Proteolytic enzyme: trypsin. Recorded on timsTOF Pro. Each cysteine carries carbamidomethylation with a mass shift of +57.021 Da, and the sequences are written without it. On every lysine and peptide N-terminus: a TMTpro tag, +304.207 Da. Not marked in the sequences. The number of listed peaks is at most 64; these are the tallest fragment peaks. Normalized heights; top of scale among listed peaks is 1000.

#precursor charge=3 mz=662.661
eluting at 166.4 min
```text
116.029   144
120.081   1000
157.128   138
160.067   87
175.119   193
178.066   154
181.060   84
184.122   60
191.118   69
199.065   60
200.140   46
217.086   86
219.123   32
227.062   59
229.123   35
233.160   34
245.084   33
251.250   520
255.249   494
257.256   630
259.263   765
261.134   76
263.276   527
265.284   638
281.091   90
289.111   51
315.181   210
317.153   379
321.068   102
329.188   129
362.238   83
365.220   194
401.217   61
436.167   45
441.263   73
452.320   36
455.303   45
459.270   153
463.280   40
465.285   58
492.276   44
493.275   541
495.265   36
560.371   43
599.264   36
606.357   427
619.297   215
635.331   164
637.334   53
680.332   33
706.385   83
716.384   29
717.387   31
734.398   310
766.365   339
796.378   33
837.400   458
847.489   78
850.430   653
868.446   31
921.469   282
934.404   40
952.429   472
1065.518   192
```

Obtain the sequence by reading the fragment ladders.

The precursor ion at m/z 662.661 carries charge 3+, so its neutral mass is 1984.961 Da.

y fragments, read from the C-terminus, starting with one water and one proton (19.018):
y1 175.119: +156.101 = R
y 459.270: +284.151 = a mass that would fit Q + R
y 619.297: +160.027 = C(+57.02)
y 766.365: +147.068 = F
y 837.400: +71.035 = A
y 952.429: +115.029 = D
y 1065.518: +113.089 = L/I
The gap from the last y ion to the whole peptide (MH+) is 920.45, which corresponds to an unread stretch

Stepping through the b ions from the N-terminus, beginning from a proton (1.007):
b1 362.238: +361.231 = G with the terminal +304.21
b2 493.275: +131.037 = M
b3 606.357: +113.082 = L/I
b5 850.430: +244.073 = a mass that would fit D + E, or M(+15.99) + P
b6 921.469: +71.039 = A

Putting the steps together: GML<244.073>ALDAFC<284.151>R. This is not a full sequence. Read L as L or I.

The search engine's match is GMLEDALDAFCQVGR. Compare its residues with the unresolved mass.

Gap 244.073 -> ED (244.070)
Gap 284.151 -> QVG (284.148)
Peptide mass: 1984.967 Da (calculated).

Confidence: 99%
Identified fragments:
120.081: immonium F
175.119: y1
362.238: b1
436.167: internal FCQ
459.270: y4
465.285: a2
493.275: b2
606.357: b3
619.297: y5
717.387: b4-18
766.365: y6
837.400: y7
850.430: b5
921.469: b6
952.429: y8
1065.518: y9